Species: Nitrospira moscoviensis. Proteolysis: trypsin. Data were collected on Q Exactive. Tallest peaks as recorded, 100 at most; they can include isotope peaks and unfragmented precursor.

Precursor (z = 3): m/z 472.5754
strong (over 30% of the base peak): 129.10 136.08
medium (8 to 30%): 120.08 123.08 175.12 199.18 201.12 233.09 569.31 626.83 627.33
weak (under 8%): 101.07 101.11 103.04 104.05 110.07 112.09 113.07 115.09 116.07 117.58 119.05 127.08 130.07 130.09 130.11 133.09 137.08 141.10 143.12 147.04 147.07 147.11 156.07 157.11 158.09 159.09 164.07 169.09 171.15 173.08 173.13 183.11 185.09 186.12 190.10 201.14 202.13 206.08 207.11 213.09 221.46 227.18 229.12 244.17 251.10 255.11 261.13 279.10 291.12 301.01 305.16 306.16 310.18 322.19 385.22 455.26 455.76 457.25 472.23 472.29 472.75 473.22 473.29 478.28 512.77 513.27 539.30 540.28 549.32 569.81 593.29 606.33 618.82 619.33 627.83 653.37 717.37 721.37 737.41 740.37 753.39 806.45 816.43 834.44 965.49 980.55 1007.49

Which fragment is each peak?
  175.12 y1
  322.19 y2
  478.28 y4
  549.32 y5
  606.33 y6
  753.39 y7
  455.26 y8++
  512.77 y9++
  569.31 y10++
  626.83 y11++
  279.10 b2
  157.11 y1-H2O
  158.09 y1-NH3
  305.16 y2-NH3
  1007.49 y9-NH3
  251.10 a2
  201.12 int. DL-CO
  229.12 int. DL
  385.22 int. LDR
  112.09 R-NH3 immonium
  120.08 F immonium
  136.08 Y immonium
  137.08 Y immonium iso1
  202.13 int. DL-CO iso1
  306.16 y2-NH3 iso1
  455.76 y8++ iso1
  513.27 y9++ iso1
  569.81 y10++ iso1
  627.33 y11++ iso1
  627.83 y11++ iso2

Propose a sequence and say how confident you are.
* YDLDRFGAGVFR, probability 99%

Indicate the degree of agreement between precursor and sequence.
+3.5 ppm, based on a calculated m/z of 472.5737.